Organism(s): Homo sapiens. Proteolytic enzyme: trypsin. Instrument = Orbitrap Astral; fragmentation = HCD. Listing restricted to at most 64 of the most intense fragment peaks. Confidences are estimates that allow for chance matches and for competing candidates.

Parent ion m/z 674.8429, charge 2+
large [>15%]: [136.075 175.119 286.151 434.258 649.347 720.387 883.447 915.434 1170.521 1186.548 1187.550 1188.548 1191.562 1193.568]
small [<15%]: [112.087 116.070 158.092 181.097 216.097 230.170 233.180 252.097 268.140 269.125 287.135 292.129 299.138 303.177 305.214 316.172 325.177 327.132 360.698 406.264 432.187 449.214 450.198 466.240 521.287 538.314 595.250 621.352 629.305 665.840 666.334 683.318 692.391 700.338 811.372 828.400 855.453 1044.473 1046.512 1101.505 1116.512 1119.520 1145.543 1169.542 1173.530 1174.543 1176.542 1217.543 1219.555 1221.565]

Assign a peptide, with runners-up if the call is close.
[TMTpro]-ESQAYYQR
Confidence in the match: very high

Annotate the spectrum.
175.119 y1, 303.177 y2, 466.240 y3, 629.305 y4, 700.338 y5, 828.400 y6, 915.434 y7, 434.258 b1, 521.287 b2, 649.347 b3, 720.387 b4, 883.447 b5, 1046.512 b6, 158.092 y1-NH3, 286.151 y2-NH3, 449.214 y3-NH3, 683.318 y5-NH3, 811.372 y6-NH3, 406.264 a1, 621.352 a3, 692.391 a4, 855.453 a5, 665.840 precursor-H2O^2, 666.334 precursor-NH3^2, 216.097 int. SQ, 269.125 int. SQA-H2O, 287.135 int. SQA, 292.129 int. YQ, 299.138 int. YY-CO, 327.132 int. YY, 450.198 int. SQAY, 112.087 immonium R-NH3, 136.075 immonium Y, 305.214 whole tag

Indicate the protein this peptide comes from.
Major prion protein (PRNP, P04156), residues 221 to 228.

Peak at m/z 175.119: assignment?
m/z 175.119 is labelled y1, which refers to the last residue (R), charge 1+.